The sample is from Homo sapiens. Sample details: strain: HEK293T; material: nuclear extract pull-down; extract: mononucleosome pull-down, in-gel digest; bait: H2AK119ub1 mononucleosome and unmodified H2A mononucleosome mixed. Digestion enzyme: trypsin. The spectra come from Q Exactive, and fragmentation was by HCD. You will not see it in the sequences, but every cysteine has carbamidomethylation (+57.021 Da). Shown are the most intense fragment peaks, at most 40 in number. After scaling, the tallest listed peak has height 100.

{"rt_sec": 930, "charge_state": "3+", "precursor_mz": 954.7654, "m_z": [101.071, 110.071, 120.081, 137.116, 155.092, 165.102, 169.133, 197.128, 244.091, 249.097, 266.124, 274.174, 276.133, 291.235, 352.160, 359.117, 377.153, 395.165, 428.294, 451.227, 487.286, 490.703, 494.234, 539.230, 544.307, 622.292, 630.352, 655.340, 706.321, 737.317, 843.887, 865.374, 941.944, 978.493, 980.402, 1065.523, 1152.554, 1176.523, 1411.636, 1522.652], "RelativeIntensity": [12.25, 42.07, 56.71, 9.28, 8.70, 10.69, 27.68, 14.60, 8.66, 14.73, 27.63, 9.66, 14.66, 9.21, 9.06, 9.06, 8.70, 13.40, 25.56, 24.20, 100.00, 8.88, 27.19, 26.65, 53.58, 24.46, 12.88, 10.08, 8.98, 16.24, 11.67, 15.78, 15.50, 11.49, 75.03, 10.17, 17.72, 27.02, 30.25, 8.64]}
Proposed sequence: HQEVQDQDPVFQGSDSSGYQSDHK[Label:13C(6)15N(2)]K[Label:13C(6)15N(2)]
Confidence: near certain, 99%
Modifications: a heavy SILAC label on K24 and a heavy SILAC label on K25
Molecular formula: C107[13C]12H176N32[15N]4O46
Monoisotopic mass: 2861.2823 Da
Mass error: -2.8 ppm
Bond coverage: 16 of 24
Protein match: DNA-directed RNA polymerase I subunit RPA43 (POLR1F, Q3B726)
Order not shown by the fragments: H1-Q2, F11-Q12, G13-D15, G18-Q20, S21-D22
Explained peaks: 291.235 y(2); 428.294 y(3); 630.352 y(5); 978.493 y(8); 1065.523 y(9); 1152.554 y(10); 1411.636 y(13); 706.321 y(13)++; 843.887 y(15)++; 941.944 y(17)++; 266.124 b(2); 395.165 b(3); 494.234 b(4); 622.292 b(5); 737.317 b(6); 865.374 b(7); 980.402 b(8); 490.703 b(8)++; 539.230 b(9)++; 1176.523 b(10); 137.116 y(1)-H2O; 249.097 b(2)-NH3; 377.153 b(3)-H2O; 169.133 PV-CO internal; 197.128 PV internal; 244.091 QD internal; 274.174 HK[Label:13C(6)15N(2)] internal; 276.133 FQ internal; 359.117 DQD internal; 101.071 immonium Q; 110.071 immonium H; 120.081 immonium F